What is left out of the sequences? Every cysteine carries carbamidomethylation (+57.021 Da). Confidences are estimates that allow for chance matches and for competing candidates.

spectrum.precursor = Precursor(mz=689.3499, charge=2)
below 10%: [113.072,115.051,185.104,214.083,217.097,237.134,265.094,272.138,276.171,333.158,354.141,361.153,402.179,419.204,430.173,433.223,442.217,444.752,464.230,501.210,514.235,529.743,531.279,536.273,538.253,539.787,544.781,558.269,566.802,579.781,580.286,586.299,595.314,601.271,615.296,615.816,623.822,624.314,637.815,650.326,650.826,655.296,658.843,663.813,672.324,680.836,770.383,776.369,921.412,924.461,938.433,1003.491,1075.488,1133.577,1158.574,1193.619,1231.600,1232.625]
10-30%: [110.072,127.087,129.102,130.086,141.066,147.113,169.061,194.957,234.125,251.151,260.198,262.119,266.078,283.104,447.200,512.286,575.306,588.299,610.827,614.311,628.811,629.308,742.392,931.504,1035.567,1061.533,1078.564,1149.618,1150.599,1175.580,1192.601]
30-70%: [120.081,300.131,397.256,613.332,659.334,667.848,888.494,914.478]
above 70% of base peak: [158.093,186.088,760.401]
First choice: NANFK(carb)FTDHLK, probability 0.99
Formula: C62H92N18O18
Calculated mass: 1376.6837 Da
Precursor error: +1.1 ppm
Bonds covered: 9 of 10
Source protein: Haptoglobin (HP, P00738)
Protein's organism: Homo sapiens
Marked peaks: Imm-H at 110.072, Imm-F at 120.081, y1-H2O at 129.102, y1-NH3 at 130.086, y1 at 147.113, a2 at 158.093, b2-NH3 at 169.061, b2 at 186.088, internal NF-CO at 234.125, internal HL at 251.151, y2 at 260.198, internal NF at 262.119, a3 at 272.138, b3-NH3 at 283.104, b3 at 300.131, internal ANF at 333.158, internal TDH at 354.141, y3 at 397.256, a4 at 419.204, b4-NH3 at 430.173, internal NFK(carb) at 433.223, b4 at 447.200, internal FTDH at 501.210, y4 at 512.286, y8-NH3 2+ at 531.279, y8 2+ at 539.787, internal NFK(carb)F at 580.286, y9-NH3 2+ at 588.299, y5-H2O at 595.314, b5-NH3 at 601.271, y5 at 613.332, y10-NH3 2+ at 623.822, precursor-NH3 2+ at 680.836, y6-H2O at 742.392, y6 at 760.401, y7-NH3 at 914.478, y7 at 931.504, y8-NH3 at 1061.533, y8 at 1078.564, y9-NH3 at 1175.580, y9 at 1192.601, b10 at 1231.600

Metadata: The sample was taken from Homo sapiens. Proteins were cut into peptides with trypsin. Fragmented using HCD.